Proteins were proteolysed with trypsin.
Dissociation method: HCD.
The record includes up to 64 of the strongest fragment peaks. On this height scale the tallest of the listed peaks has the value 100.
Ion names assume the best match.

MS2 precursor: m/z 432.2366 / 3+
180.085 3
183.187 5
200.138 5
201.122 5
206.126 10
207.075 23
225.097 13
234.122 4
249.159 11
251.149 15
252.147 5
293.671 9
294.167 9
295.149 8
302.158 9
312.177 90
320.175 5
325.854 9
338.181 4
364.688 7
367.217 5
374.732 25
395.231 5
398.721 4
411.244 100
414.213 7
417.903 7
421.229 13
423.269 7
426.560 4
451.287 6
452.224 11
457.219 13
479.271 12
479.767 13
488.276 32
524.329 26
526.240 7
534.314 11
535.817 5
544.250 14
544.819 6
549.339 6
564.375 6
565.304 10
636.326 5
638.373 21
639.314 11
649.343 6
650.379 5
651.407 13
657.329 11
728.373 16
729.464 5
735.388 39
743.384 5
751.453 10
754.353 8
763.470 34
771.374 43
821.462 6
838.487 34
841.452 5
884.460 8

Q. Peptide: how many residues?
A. Its length is 10 residues.

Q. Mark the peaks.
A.
m/z 411.244: y3
m/z 312.177: y2
m/z 771.374: b6
m/z 838.487: y7
m/z 488.276: y8(2+)
m/z 524.329: y4
m/z 207.075: b1
m/z 638.373: y5
m/z 251.149: internal-LH
m/z 544.250: b4
m/z 225.097: internal-HS
m/z 457.219: b3
m/z 479.767: y8-NH3(2+)
m/z 479.271: y8-H2O(2+)
m/z 452.224: internal-HSLN
m/z 657.329: b5
m/z 751.453: y6
m/z 206.126: y3(2+)
m/z 325.854: y8(3+)
m/z 294.167: y2-H2O
m/z 884.460: b7
m/z 295.149: y2-NH3
m/z 754.353: b6-NH3
m/z 526.240: b4-H2O
m/z 544.819: y9(2+)
m/z 821.462: y7-NH3
m/z 201.122: internal-SL
m/z 743.384: a6
m/z 535.817: y9-H2O(2+)
m/z 338.181: internal-LHS
m/z 426.560: p-NH3(3+)

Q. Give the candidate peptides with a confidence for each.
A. [Carbamyl]-YLHSLNIVHR
Confidence in the match: very high, 99%
Other candidates: n/a